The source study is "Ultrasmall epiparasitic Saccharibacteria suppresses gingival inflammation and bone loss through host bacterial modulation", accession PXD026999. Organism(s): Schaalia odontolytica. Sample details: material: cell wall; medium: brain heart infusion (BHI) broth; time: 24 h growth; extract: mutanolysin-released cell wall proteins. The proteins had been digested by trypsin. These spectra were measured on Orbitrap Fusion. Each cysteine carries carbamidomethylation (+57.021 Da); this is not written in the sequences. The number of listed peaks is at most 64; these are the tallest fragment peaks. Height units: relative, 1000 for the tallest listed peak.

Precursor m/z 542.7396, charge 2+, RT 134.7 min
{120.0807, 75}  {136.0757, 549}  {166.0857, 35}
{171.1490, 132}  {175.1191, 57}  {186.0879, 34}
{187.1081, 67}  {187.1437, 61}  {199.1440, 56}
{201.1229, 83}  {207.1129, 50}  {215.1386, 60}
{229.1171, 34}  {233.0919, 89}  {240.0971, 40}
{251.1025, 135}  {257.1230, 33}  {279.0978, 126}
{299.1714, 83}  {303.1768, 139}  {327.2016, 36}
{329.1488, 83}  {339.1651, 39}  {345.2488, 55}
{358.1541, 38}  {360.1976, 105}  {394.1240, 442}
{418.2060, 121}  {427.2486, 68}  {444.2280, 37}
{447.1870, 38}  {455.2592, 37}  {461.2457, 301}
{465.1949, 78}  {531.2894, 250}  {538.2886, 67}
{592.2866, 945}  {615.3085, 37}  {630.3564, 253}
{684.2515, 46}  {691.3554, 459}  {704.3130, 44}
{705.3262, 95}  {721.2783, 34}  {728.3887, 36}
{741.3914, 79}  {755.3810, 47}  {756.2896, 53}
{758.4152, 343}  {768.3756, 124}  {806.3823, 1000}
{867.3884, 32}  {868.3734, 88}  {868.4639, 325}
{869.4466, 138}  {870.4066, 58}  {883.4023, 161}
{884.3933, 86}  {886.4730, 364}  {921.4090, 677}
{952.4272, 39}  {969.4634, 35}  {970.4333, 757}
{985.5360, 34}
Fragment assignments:
- 175.1191: y1 +R
- 303.1768: y2 +Q
- 360.1976: y3 +G
- 461.2457: y4 +T
- 592.2866: y5 +M
- 691.3554: y6 +V
- 806.3823: y7 +D
- 921.4090: y8 +D
- 279.0978: b2 +YD
- 394.1240: b3 +D
- 251.1025: a2
- 186.0879: GQ internal
- 447.1870: DVMT internal
- 136.0757: imm Y
Peptide candidates:
1) YDDVMTGQR (prob. 0.99)
PTMs: none
Theoretical neutral mass: 1083.4655 Da
Cleavages seen: 8 of 8
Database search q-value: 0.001
Protein: Protein translocase subunit SecA (secA, A0A2X0UG52)
Residues: 646-654
Taxon: Schaalia odontolytica
Precursor neutral mass: 1083.465 Da
Order not fixed by the main ion series: none